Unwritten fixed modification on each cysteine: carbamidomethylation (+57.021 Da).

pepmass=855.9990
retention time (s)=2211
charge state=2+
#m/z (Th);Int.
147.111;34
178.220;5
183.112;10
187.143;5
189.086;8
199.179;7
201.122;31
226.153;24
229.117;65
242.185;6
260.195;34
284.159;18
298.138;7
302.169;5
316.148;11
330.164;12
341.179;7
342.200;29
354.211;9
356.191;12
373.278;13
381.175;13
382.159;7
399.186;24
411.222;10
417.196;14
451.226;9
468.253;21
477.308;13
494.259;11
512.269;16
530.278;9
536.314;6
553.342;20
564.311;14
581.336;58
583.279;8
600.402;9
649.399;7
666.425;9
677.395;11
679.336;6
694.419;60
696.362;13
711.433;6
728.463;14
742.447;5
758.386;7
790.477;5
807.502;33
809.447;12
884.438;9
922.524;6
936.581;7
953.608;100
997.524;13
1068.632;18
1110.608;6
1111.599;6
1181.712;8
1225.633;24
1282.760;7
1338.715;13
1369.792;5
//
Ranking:
1. IDLSTLDPKQNIIIK	0.99
Mass error: -5.4 ppm
Backbone bonds with an ion: 12 of 14
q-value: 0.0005
From protein: UvrABC system protein A (Fjoh_2429, A5FH69)
Protein positions: 3-17
Protein's organism: Flavobacterium johnsoniae
Cleavage: one end was not made by the enzyme
Stretches of unproven order: I1-D2, P8-K9
Fragment assignments: y1 = 147.111 | internal ST = 189.086 | a2 = 201.122 | internal PK = 226.153 | b2 = 229.117 | y2-H2O = 242.185 | y2 = 260.195 | internal LST-H2O = 284.159 | internal DLS-H2O = 298.138 | internal LST = 302.169 | internal DLS = 316.148 | internal TLD = 330.164 | internal DPK = 341.179 | b3 = 342.200 | internal PKQ = 354.211 | internal QNI = 356.191 | y3 = 373.278 | b4-H2O = 411.222 | internal DLST = 417.196 | internal PKQN = 468.253 | y8++ = 477.308 | b5-H2O = 512.269 | b5 = 530.278 | internal PKQNI = 581.336 | y5 = 600.402 | internal PKQNII = 694.419 | y6-NH3 = 711.433 | y6 = 728.463 | b7 = 758.386 | y8-NH3 = 936.581 | y8 = 953.608 | y9 = 1068.632 | b10 = 1111.599 | y10 = 1181.712 | b11 = 1225.633 | y11 = 1282.760 | b12 = 1338.715 | y12 = 1369.792

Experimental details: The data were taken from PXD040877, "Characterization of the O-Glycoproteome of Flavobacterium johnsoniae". The sample originates from Flavobacterium johnsoniae UW101. Experimental condition: strain: UW101; material: soluble fraction; extract: SDS-PAGE gel bands, trypsin digest. Protease: trypsin. For these measurements the instrument was Orbitrap Fusion Lumos.